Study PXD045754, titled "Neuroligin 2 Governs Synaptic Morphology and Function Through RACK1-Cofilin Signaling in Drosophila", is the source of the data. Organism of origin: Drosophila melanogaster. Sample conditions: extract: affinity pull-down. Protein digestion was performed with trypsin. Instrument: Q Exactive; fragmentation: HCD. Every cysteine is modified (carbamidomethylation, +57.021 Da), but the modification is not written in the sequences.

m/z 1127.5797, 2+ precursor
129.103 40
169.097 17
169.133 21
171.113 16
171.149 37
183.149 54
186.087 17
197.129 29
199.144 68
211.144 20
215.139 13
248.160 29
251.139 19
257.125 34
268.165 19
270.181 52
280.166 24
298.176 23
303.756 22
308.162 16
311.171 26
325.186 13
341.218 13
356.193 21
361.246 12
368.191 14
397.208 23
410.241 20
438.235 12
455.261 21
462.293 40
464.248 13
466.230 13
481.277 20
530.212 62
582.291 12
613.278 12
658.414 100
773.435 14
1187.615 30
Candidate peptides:
* VVAANPIGESEPTESDPVTITK (confidence 0.90)
Calculated mass: 2253.1376 Da; Precursor mass error: +3.2 ppm; Explained intensity: 82%; Measured neutral mass: 2253.145 Da; Order not shown by the fragments: P6-E11, P12-S15, P17-V18, T21-K22
Fragment assignments:
129.103 y1-H2O
169.133 int PV-CO
171.113 int VA
171.149 a2
183.149 int PI-CO
186.087 int AN
197.129 int PV
199.144 b2
211.144 int PI
215.139 int TI
248.160 y2
257.125 int AAN
268.165 int PIG
270.181 b3
280.166 int PVT-H2O
298.176 int PVT
325.186 int NPI
341.218 b4
356.193 int VAAN
361.246 y3
397.208 int PIGE
438.235 b5-NH3
455.261 b5
462.293 y4
530.212 int PTESD
613.278 int PIGESE
658.414 y6
773.435 y7
1187.615 y11